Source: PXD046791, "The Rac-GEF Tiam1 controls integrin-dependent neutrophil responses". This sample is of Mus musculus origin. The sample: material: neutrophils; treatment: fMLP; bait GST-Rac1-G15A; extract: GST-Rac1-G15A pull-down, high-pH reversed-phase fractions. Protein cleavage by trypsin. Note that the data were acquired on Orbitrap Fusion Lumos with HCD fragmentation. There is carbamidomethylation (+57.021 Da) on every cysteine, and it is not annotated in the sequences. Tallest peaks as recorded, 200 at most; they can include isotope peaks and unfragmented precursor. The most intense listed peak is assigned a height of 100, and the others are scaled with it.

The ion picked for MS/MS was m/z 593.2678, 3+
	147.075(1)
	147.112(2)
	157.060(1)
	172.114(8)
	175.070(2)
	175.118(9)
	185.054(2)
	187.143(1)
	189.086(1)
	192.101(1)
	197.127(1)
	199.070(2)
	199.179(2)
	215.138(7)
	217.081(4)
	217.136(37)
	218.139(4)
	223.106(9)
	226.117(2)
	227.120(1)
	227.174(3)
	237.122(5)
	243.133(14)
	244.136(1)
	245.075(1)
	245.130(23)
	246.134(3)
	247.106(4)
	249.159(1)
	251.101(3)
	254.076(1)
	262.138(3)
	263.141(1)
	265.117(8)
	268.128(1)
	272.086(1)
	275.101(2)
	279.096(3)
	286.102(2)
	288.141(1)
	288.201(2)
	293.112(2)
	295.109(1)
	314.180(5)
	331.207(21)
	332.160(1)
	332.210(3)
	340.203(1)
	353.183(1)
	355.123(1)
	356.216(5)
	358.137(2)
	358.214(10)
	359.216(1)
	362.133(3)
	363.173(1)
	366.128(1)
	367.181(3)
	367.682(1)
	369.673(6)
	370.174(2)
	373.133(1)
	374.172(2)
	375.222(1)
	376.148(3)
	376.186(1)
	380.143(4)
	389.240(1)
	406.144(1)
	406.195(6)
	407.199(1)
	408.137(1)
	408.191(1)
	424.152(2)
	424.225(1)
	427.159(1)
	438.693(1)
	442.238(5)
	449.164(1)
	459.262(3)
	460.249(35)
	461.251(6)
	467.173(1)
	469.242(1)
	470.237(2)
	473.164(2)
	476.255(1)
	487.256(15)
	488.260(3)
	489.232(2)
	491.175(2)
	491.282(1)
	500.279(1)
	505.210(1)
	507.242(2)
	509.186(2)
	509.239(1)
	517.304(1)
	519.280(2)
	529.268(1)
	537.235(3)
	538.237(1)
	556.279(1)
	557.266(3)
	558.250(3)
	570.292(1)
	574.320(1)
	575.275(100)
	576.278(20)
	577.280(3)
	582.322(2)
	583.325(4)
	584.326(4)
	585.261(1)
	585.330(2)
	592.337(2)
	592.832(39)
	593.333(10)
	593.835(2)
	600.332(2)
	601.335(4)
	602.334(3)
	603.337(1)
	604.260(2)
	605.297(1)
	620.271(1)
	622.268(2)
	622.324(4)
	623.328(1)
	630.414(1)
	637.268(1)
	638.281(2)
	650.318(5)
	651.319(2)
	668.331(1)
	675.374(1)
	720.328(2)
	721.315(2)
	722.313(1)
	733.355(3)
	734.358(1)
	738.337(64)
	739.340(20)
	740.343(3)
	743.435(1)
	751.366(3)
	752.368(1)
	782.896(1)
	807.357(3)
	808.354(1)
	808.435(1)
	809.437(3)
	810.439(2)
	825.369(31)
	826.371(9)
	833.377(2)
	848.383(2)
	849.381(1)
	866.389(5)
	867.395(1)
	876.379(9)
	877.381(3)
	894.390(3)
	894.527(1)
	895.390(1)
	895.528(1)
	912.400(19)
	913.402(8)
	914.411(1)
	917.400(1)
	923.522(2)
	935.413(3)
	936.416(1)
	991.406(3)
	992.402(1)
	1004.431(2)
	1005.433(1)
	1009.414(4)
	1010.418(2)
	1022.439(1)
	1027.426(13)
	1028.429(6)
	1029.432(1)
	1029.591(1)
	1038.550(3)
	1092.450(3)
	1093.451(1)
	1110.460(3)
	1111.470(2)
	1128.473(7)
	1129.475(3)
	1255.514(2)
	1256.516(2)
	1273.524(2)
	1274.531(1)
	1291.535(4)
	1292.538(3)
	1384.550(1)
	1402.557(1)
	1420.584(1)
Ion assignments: 175.12 y1 +R, 331.21 y2 +K[Formyl], 460.25 y3 +E, 575.28 y4 +D, 288.14 y4(2+), 738.34 y5 +Y, 369.67 y5(2+), 825.37 y6 +S, 912.40 y7 +S, 1027.43 y8 +D, 1128.47 y9 +T, 1291.54 y10 +Y, 1420.58 y11 +E, 245.13 b2 +ML, 358.21 b3 +L, 487.26 b4 +E, 650.32 b5 +Y, 751.37 b6 +T, 866.39 b7 +D, 314.18 y2-NH3, 442.24 y3-H2O, 557.27 y4-H2O, 558.25 y4-NH3, 720.33 y5-H2O, 721.32 y5-NH3, 807.36 y6-H2O, 894.39 y7-H2O, 1009.41 y8-H2O, 505.21 y8-H2O(2+), 1110.46 y9-H2O, 1273.52 y10-H2O, 637.27 y10-H2O(2+), 1402.56 y11-H2O, 340.20 b3-H2O, 469.24 b4-H2O, 733.36 b6-H2O, 848.38 b7-H2O, 935.41 b8-H2O, 1022.44 b9-H2O, 217.14 a2, 459.26 a4, 622.32 a5, 147.08 internal SS-CO, 157.06 internal SS-H2O, 175.07 internal SS, 189.09 internal TD-CO, 199.07 internal TD-H2O, 199.18 internal LL-CO, 215.14 internal LE-CO, 217.08 internal TD, 223.11 internal SY-CO, 227.17 internal LL, 237.12 internal YT-CO, 243.13 internal LE, 245.08 internal DE, 247.11 internal YT-H2O, 251.10 internal SY, 265.12 internal YT, 275.10 internal EY-H2O, 279.10 internal YD, 293.11 internal EY, 356.22 internal LLE, 362.13 internal YTD-H2O, 366.13 internal SYD, 380.14 internal YTD, 406.20 internal LEY, 408.14 internal YDE, 467.17 internal YTDS, 507.24 internal LEYT, 509.19 internal EYTD, 519.28 internal LLEY, 218.14 a2 isotope, 244.14 internal LE isotope, 246.13 b2 isotope, 332.21 y2 isotope, 359.22 b3 isotope, 370.17 y5(2+) isotope, 407.20 internal LEY isotope, 461.25 y3 isotope, 488.26 b4 isotope, 576.28 y4 isotope, 577.28 y4 2nd isotope, 623.33 a5 isotope, 651.32 b5 isotope, 722.31 y5-NH3 isotope, 734.36 b6-H2O isotope, 739.34 y5 isotope, 740.34 y5 2nd isotope, 752.37 b6 isotope, 808.35 y6-H2O isotope, 826.37 y6 isotope, 849.38 b7-H2O isotope, 867.40 b7 isotope, 895.39 y7-H2O isotope, 913.40 y7 isotope, 914.41 y7 2nd isotope, 936.42 b8-H2O isotope, 1010.42 y8-H2O isotope, 1028.43 y8 isotope, 1029.43 y8 2nd isotope, 1111.47 y9-H2O isotope, 1129.48 y9 isotope, 1274.53 y10-H2O isotope, 1292.54 y10 isotope
Putative peptide: MLLEYTDSSYDEK[Formyl]R
Conf.: good, 90%
Monoisotopic mass: 1776.7876 Da
Error: -3.4 ppm
Share of listed intensity explained: 76%
Cleavages seen: 12 of 13
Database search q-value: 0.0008
Source protein: Glutathione S-transferase Mu 1 (Gstm1, P10649)
Location: 19-32
Taxon: Mus musculus
Measured neutral mass: 1776.782 Da
Order taken from the database: M1-L2